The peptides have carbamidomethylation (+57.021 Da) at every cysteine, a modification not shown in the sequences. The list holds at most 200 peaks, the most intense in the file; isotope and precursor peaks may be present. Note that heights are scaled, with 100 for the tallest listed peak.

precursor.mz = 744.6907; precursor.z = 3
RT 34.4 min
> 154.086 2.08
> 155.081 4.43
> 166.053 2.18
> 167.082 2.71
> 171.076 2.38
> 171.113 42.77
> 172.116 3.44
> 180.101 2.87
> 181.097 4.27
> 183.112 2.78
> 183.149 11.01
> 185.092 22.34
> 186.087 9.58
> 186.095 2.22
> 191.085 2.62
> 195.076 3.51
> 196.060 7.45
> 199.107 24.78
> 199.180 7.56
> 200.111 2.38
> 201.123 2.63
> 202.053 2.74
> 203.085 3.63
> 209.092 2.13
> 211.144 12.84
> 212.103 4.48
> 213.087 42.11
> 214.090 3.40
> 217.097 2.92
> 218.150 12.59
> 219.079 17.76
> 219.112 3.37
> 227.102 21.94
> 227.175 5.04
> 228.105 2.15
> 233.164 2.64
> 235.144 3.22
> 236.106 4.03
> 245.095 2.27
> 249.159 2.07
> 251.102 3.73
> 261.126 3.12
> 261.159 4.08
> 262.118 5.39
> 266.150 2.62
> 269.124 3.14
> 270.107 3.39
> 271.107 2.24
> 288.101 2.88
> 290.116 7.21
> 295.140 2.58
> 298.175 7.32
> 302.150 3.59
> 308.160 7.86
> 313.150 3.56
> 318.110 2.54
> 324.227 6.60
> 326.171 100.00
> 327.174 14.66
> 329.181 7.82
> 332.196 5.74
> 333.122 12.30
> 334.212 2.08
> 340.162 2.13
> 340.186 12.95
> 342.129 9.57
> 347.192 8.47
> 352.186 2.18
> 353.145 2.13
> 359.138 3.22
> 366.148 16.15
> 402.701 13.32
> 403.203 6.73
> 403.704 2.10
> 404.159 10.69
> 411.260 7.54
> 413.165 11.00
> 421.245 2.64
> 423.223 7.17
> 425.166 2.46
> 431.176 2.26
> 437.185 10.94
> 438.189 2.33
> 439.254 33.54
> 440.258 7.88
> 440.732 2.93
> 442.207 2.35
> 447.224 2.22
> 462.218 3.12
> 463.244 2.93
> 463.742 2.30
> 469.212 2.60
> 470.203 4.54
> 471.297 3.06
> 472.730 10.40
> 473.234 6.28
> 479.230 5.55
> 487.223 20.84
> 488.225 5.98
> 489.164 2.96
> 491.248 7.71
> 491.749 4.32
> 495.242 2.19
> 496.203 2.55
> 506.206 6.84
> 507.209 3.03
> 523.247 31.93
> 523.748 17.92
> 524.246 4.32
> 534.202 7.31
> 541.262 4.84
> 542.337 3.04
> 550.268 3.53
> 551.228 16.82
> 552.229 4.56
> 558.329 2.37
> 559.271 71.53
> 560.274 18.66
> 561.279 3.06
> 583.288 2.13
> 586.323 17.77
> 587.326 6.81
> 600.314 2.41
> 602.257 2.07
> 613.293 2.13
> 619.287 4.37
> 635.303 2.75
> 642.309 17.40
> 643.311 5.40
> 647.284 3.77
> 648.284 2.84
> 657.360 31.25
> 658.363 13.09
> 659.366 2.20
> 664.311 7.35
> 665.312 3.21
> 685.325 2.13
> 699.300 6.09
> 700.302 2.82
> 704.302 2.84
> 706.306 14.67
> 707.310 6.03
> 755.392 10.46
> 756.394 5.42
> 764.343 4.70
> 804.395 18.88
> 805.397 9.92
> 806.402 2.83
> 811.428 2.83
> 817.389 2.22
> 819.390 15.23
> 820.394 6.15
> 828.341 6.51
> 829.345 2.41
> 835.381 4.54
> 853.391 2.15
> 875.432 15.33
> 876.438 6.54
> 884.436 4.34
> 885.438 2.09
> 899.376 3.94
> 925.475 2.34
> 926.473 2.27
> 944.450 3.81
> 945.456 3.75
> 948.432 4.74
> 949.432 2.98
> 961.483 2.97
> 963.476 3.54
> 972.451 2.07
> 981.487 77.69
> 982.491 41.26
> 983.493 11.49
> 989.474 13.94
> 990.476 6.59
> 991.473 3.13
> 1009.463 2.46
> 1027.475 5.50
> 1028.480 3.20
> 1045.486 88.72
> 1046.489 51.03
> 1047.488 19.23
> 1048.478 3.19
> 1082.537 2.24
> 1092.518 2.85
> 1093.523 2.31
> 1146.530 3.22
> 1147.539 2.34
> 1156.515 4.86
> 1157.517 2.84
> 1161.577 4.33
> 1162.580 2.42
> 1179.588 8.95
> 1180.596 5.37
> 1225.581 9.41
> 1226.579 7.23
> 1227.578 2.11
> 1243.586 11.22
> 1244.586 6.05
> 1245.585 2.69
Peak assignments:
326.171,b3
1045.486,y9
981.487,y9-CH4SO
559.271,y5
1046.489,y9 isotope
171.113,PT-CO internal
213.087,b2
982.491,y9-CH4SO isotope
439.254,b4
523.247,y9²⁺
657.360,b6
199.107,PT internal
185.092,a2
227.102,PE internal
487.223,PEIM[Oxidation] internal
1047.488,y9 2nd isotope
804.395,b7
560.274,y5 isotope
523.748,y9²⁺ isotope
586.323,b5
219.079,AM[Oxidation] internal
642.309,y6-CH4SO
366.148,FAM[Oxidation] internal
875.432,b8
819.390,y7
706.306,y6
327.174,b3 isotope
989.474,b9
658.363,b6 isotope
340.186,PEI internal
211.144,PI internal
218.150,y2
333.122,M[Oxidation]AN internal
983.493,y9-CH4SO 2nd isotope
1243.586,y11
183.149,PI-CO internal
413.165,PDEA internal
437.185,FAM[Oxidation]A internal
404.159,AM[Oxidation]AN internal
755.392,y7-CH4SO
805.397,b7 isotope
186.087,AN internal
342.129,PDE internal
1225.581,y11-H2O
1179.588,y11-CH4SO
347.192,y3
440.258,b4 isotope
308.160,b3-H2O
329.181,y3-H2O
491.248,y9-CH4SO²⁺
199.180,II-CO internal
411.260,a4
298.175,a3
1226.579,y11-H2O isotope
290.116,AM[Oxidation]A internal
587.326,b5 isotope
324.227,PII internal
990.476,b9 isotope
876.438,b8 isotope
820.394,y7 isotope
699.300,PEIM[Oxidation]PD internal
1244.586,y11 isotope
707.310,y6 isotope
488.225,PEIM[Oxidation] internal isotope
332.196,IFA internal
479.230,IFAM[Oxidation] internal
1027.475,y9-H2O
756.394,y7-CH4SO isotope
643.311,y6-CH4SO isotope
1180.596,y11-CH4SO isotope
227.175,II internal
541.262,y5-H2O
948.432,y8
212.103,NP internal
884.436,y8-CH4SO
491.749,y9-CH4SO²⁺ isotope
524.246,y9²⁺ 2nd isotope
181.097,PT-H2O internal
261.159,IF internal
313.150,NPT internal
195.076,b2-H2O
172.116,PT-CO internal isotope
214.090,b2 isotope
219.112,FA internal
1146.530,y10
1028.480,y9-H2O isotope
991.473,b9 2nd isotope
462.218,y4
261.126,IM[Oxidation] internal
471.297,PIIF internal
561.279,y5 2nd isotope
542.337,PIIFA internal
949.432,y8 isotope
961.483,a9
489.164,M[Oxidation]PDE internal
806.402,b7 2nd isotope
700.302,PEIM[Oxidation]PD internal isotope
1245.585,y11 2nd isotope
421.245,b4-H2O
233.164,IF-CO internal
201.123,y2-NH3
191.085,AM[Oxidation]-CO internal
295.140,NPT-H2O internal
200.111,PT internal isotope
558.329,a5
925.475,b9-CH4SO
1147.539,y10 isotope
438.189,FAM[Oxidation]A internal isotope
926.473,b9-CH4SO isotope
245.095,M[Oxidation]P internal
1082.537,y10-CH4SO
186.095,a2 isotope
659.366,b6 2nd isotope
228.105,PE internal isotope
209.092,PE-H2O internal
685.325,PTPEIM[Oxidation] internal
613.293,y11-H2O²⁺
1227.578,y11-H2O 2nd isotope
885.438,y8-CH4SO isotope
972.451,b9-NH3
Suggested sequence: DPIIFAM[Oxidation]ANPTPEIM[Oxidation]PDEAK [near certain, 99%]
PTMs: oxidation on M7 and oxidation on M15
Molecular formula: C98H154N22O33S2
Intensity explained: 82%
Source protein: Malic protein NAD-binding protein (Cthe_0344, A3DCA3)
Residues: 277-296
Species: Acetivibrio thermocellus
Neutral mass: 2231.050 Da
Residues whose order the peaks leave open: D1-P2, A19-K20

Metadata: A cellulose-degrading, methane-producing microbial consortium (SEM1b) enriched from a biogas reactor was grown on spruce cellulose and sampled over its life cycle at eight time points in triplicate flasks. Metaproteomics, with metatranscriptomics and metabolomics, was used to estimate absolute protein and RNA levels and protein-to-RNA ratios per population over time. Cells separated from substrate by centrifugation, bead-beating lysis, SDS-PAGE with each lane cut into 16 slices, in-gel trypsin digestion, C18 desalting; nanoLC-MS/MS on Q Exactive, 90 min gradient, data-dependent top-10, label-free quantification. The sample: organism: SEM1b microbial consortium (Ruminiclostridium thermocellum, Coprothermobacter proteolyticus, Methanothermobacter thermautotrophicus and others); material: cells from culture; medium: spruce cellulose medium; time: 18 h. Protein cleavage by trypsin. MS2 spectra: HCD, acquired on Q Exactive.